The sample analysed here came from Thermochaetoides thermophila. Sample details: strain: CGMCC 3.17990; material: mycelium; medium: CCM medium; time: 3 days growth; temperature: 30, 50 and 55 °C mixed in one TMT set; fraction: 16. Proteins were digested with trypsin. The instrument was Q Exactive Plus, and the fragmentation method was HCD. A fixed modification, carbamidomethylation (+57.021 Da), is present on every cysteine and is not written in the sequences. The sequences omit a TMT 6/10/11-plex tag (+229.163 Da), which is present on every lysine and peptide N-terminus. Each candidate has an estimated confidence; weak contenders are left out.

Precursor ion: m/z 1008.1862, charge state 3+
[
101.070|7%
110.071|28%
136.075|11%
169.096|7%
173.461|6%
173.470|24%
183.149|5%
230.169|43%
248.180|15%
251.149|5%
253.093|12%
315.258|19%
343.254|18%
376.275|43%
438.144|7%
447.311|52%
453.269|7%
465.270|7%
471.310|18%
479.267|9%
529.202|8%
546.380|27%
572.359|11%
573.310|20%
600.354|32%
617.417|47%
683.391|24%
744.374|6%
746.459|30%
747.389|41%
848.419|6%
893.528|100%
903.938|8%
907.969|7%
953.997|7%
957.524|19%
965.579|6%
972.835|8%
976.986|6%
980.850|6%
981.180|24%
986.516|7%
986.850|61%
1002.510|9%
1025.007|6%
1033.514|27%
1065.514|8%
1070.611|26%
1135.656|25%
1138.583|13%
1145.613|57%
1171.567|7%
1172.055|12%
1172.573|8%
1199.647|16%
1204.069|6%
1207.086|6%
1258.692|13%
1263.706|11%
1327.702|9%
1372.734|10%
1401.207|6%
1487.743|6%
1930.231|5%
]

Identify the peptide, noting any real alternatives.
1. IQEM[+15.9949]PLLEQCYNLHDFEAVAK | confident, 99%

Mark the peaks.
101.07,Q immonium
110.07,H immonium
136.08,Y immonium
230.17,cleaved tag
251.15,int. LH
253.09,int. HD
315.26,a1
343.25,b1
376.28,y1
438.14,int. CYN
447.31,y2
453.27,int. PLLE
471.31,b2
529.20,int. HDFE
546.38,y3
572.36,a3
573.31,y8++
600.35,b3
617.42,y4
683.39,b4-CH4SO
746.46,y5
747.39,b4
848.42,y12++
893.53,y6
903.94,y13-NH3++
957.52,b6
986.85,p-CH4SO+++
1002.51,p-NH3+++
1025.01,y15-NH3++
1033.51,y15++
1065.51,b15++
1070.61,b7
1135.66,b8-CH4SO
1138.58,y17++
1145.61,y8
1199.65,b8
1258.69,y9
1263.71,b9-CH4SO
1327.70,b9
1372.73,y10
1487.74,b10

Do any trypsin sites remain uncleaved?
Missed sites: 0.